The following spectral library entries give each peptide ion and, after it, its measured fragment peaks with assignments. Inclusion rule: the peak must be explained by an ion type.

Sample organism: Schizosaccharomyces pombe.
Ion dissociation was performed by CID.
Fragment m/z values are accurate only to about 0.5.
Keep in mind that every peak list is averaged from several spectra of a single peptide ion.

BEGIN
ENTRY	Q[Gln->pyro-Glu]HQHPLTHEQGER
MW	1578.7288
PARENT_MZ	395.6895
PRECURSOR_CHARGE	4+
mass/charge  Int.         annotation
======================================
175.2        13           y1
221.2        10           a2
249.1        19           b2
257.6        8            b4++
343.2        9            y3-H2O
356.3        100          y9+++
361.2        26           y3
362.3        5            y3 iso1
378.3        20           y6++
407.4        8            b10+++
428.9        18           y7++
482.0        14           b8++
485.5        12           y8++
489.3        12           y4
490.3        3            y4 iso1
514.2        19           b4
515.2        4            b4 iso1
533.9        34           y9++
618.3        7            y5
END
Probability correct: 0.99

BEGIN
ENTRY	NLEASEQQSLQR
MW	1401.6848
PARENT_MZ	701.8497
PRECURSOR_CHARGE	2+
mass/charge  Int.         annotation
======================================
228.1        17           b2
286.1        5            y2-NH3
303.2        32           y2
339.3        8            b3-H2O
357.2        32           b3
410.3        6            b4-H2O
416.3        30           y3
428.2        19           b4
486.4        6            y4-NH3
497.3        7            b5-H2O
498.3        7            b5-NH3
503.3        100          y4
504.4        15           y4 iso1
515.3        11           b5
588.4        40           y10++
626.3        18           b6-H2O
631.4        63           y5
632.3        9            y5 iso1
644.3        26           b6
692.9        68           p-H2O++
759.4        70           y6
760.4        13           y6 iso1
772.3        24           b7
773.2        6            b7 iso1
883.4        17           b8-NH3
888.4        43           y7
889.5        14           y7 iso1
900.3        48           b8
901.4        11           b8 iso1
958.4        10           y8-NH3
969.4        9            b9-H2O
975.5        92           y8
976.4        24           y8 iso1
987.4        16           b9
988.4        7            b9 iso1
1028.5       10           y9-H2O
1046.4       100          y9
1047.6       25           y9 iso1
1083.5       15           b10-NH3
1100.5       25           b10
1101.6       11           b10 iso1
1157.5       11           y10-H2O
1175.5       47           y10
1176.6       12           y10 iso1
1210.5       11           b11-H2O
1228.5       31           b11
1229.5       13           b11 iso1
END
Probability correct: 0.99

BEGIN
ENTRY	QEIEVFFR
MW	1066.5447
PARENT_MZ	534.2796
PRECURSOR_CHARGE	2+
mass/charge  Int.         annotation
======================================
322.2        5            y2
354.1        2            b3-NH3
469.3        20           y3
470.3        2            y3 iso1
483.1        6            b4-NH3
500.2        2            b4
525.3        100          p-H2O++
568.4        7            y4
569.3        1            y4 iso1
582.3        8            b5-NH3
697.3        7            y5
729.3        3            b6-NH3
810.4        3            y6
END
Probability correct: 0.99